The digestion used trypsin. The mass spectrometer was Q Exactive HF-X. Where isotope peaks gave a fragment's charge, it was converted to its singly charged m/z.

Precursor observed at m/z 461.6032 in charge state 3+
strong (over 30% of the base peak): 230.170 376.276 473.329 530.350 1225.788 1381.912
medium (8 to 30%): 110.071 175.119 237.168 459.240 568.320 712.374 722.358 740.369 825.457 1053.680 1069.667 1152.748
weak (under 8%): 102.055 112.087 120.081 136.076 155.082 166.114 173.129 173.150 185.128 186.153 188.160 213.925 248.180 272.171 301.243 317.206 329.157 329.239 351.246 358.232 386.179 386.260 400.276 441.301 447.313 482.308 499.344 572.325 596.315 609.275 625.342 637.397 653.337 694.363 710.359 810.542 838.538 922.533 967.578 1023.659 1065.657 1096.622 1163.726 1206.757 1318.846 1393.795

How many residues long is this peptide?
12 residues.

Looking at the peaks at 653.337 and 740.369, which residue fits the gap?
The separation is 87.032, consistent with serine (S) at residue mass 87.032.

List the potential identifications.
GDRGPIGSIGPK(+229.16)
Reliability: secure, 99%

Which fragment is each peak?
473.33,y(2)
376.28,y(1)
230.17,tag ion
530.35,y(3)
237.17,y(2)++
712.37,a(8)
740.37,b(8)
568.32,a(6)
722.36,b(8)-H2O
653.34,b(7)
625.34,a(7)
329.16,b(3)
112.09,Imm-R-NH3
386.18,b(4)
596.32,b(6)

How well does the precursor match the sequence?
The error is -0.2 ppm relative to the theoretical m/z of 461.6033.

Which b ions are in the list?
b3, b4, b6, b7 and b8.

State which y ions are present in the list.
y1, y2 and y3.

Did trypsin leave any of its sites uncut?
Number missed: 1, directly after R3.